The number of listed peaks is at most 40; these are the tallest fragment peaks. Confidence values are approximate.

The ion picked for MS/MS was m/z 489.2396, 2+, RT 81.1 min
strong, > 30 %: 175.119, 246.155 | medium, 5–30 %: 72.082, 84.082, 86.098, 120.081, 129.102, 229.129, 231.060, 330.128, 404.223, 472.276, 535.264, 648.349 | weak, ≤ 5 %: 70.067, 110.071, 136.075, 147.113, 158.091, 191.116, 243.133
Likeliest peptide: DDVIMATGR
Confidence in the match: 0.99
Elemental formula: C39H68N12O15S; Calculated mass: 976.4648 Da; Precursor mass error: -0.1 ppm; Share of listed intensity explained: 45%; Bonds covered: 5 of 8; Protein match: NADP-dependent malic enzyme (maeB, A0A1Q9R9C2); Measured neutral mass: 976.465 Da
Interpreted peaks:
* 72.082 = imm(V)
* 86.098 = imm(L/I)
* 158.091 = y1-NH3+
* 175.119 = y1+
* 231.060 = b2+
* 330.128 = b3+
* 404.223 = y4+
* 535.264 = y5+
* 648.349 = y6+

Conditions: Sample organism: Pseudomonas putida KT2440. The sample: strain: PaW85 (KT2440 isogenic); material: whole cells; genotype: rluA deletion; medium: M9 glucose + casamino acids; time: mid-log phase. The enzyme used for digestion was trypsin. The instrument was LTQ Orbitrap XL.